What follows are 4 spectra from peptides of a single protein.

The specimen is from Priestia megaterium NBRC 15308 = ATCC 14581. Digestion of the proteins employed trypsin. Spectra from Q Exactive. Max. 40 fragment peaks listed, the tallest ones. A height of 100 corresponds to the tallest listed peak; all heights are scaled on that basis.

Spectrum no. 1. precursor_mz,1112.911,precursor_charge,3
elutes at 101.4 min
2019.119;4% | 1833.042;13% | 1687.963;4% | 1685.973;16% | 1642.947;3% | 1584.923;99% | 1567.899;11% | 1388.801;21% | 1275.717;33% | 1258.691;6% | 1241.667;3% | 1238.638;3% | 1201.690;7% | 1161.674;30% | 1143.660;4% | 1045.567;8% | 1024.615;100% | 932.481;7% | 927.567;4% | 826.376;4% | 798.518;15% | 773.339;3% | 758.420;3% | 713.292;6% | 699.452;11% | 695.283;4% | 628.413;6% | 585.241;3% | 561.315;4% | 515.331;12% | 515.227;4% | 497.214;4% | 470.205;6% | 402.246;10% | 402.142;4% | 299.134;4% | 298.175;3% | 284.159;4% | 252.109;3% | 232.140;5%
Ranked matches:
1) GASCTITNIGSAGGQWFTPVINHPEVAILGIGR - 99%
Annotation: 1024.62 (y10+), 1584.92 (y15+), 1275.72 (y12+), 1161.67 (y11+), 1388.80 (y13+), 1685.97 (y16+), 798.52 (y8+), 1833.04 (y17+), 515.33 (y5+), 699.45 (y7+), 1567.90 (y15-NH3+), 402.25 (y4+), 628.41 (y6+), 1258.69 (y12-NH3+), 232.14 (y2+), 561.32 (int(PVINH)), 927.57 (y9+), 2019.12 (y18+), 515.23 (b6-H2O+), 1143.66 (y11-H2O+), 402.14 (b5-H2O+), 252.11 (int(NH)), 298.18 (int(TPV))

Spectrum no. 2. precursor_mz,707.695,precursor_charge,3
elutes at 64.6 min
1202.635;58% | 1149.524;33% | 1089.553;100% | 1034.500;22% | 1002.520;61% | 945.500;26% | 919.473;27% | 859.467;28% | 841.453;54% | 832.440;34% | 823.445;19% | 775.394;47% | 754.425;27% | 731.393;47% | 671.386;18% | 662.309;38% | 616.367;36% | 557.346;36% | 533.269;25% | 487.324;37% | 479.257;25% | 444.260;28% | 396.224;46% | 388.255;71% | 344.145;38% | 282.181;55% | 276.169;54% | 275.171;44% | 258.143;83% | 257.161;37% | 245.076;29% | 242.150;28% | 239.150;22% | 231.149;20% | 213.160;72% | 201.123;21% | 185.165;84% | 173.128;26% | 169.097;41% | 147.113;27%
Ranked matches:
1) KFPALNTSIDDSTDEVIQK - 99%
Annotation: 258.14 (y2-NH3+), 388.26 (y3+), 282.18 (int(PAL)), 841.45 (b8-H2O+), 276.17 (b2+), 731.39 (y6+), 396.22 (int(PALN)), 275.17 (y2+), 169.10 (int(PA)), 344.15 (int(IDD)), 257.16 (y2-H2O+), 487.32 (y4+), 616.37 (y5+), 557.35 (b5+), 832.44 (y7+), 1149.52 (y10+), 245.08 (int(DE)), 444.26 (b4+), 242.15 (int(IQ)), 859.47 (b8+), 754.43 (b7-H2O+), 147.11 (y1+), 919.47 (y8+), 173.13 (int(SI-CO)), 1034.50 (y9+), 201.12 (int(SI)), 671.39 (b6+)
Probable co-eluting peptide: VLLSGGLIEQETR, 2+, precursor 707.90. Ions: 213.16 (b2+), 533.27 (y4+), 662.31 (y5+), 775.39 (y6+), 945.50 (y8+), 1002.52 (y9+), 1089.55 (y10+), 1202.64 (y11+)

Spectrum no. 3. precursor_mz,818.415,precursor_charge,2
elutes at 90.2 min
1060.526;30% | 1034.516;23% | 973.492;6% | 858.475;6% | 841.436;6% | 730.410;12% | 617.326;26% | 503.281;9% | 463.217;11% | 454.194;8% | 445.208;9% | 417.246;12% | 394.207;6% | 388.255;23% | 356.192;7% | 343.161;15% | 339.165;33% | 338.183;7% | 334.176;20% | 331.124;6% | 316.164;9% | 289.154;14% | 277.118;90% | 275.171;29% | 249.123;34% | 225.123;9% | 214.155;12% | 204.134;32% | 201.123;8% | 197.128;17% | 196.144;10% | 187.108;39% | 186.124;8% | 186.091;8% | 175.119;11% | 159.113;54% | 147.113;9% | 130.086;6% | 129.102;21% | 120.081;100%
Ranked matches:
1) SVFEISDQINDLAGK - 99%
Annotation: 120.08 (imm(F)), 277.12 (int(FE)), 159.11 (a2+), 187.11 (b2+), 249.12 (int(FE-CO)), 204.13 (y2+), 1060.53 (y10+), 275.17 (y3+), 617.33 (y6+), 388.26 (y4+), 129.10 (y1-H2O+), 334.18 (b3+), 343.16 (int(IND)), 730.41 (y7+), 463.22 (b4+), 503.28 (y5+), 147.11 (y1+), 316.16 (b3-H2O+), 445.21 (b4-H2O+), 186.12 (y2-H2O+), 201.12 (int(IS)), 356.19 (int(QIN)), 841.44 (y8-NH3+), 973.49 (y9+), 331.12 (int(SDQ)), 130.09 (y1-NH3+), 858.48 (y8+)

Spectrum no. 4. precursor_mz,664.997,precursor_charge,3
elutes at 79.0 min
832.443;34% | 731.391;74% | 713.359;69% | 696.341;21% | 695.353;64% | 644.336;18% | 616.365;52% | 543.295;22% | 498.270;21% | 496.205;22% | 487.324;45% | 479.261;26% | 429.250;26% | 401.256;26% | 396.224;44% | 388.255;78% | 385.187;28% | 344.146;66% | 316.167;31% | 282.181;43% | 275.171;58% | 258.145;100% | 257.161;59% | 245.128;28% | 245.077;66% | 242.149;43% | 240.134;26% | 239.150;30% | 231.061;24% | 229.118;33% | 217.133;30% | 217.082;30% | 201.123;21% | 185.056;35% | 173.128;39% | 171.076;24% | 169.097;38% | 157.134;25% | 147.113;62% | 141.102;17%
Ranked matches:
1) FPALNTSIDDSTDEVIQK - 99%
Annotation: 258.15 (y2-NH3+), 388.26 (y3+), 731.39 (y6+), 713.36 (b7-H2O+), 344.15 (int(IDD)), 245.08 (int(DE)), 147.11 (y1+), 257.16 (y2-H2O+), 275.17 (y2+), 616.37 (y5+), 487.32 (y4+), 396.22 (int(PALN)), 282.18 (int(PAL)), 242.15 (int(IQ)), 173.13 (int(SI-CO)), 169.10 (int(PA)), 832.44 (y7+), 229.12 (int(ID)), 316.17 (b3+), 217.13 (a2+), 217.08 (int(TD)), 245.13 (b2+), 401.26 (a4+), 429.25 (b4+), 231.06 (int(DD)), 543.30 (b5+), 201.12 (int(SI)), 644.34 (b6+), 141.10 (int(PA-CO))

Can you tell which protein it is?
Dihydrolipoamide acetyltransferase component of pyruvate dehydrogenase complex (pdhC, A0A0B6AUJ8).

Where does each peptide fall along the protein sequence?
KFPALNTSIDDSTDEVIQK (274-292), FPALNTSIDDSTDEVIQK (275-292), SVFEISDQINDLAGK (319-333), GASCTITNIGSAGGQWFTPVINHPEVAILGIGR (346-378).

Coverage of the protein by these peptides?
67 of 433 residues covered (15%).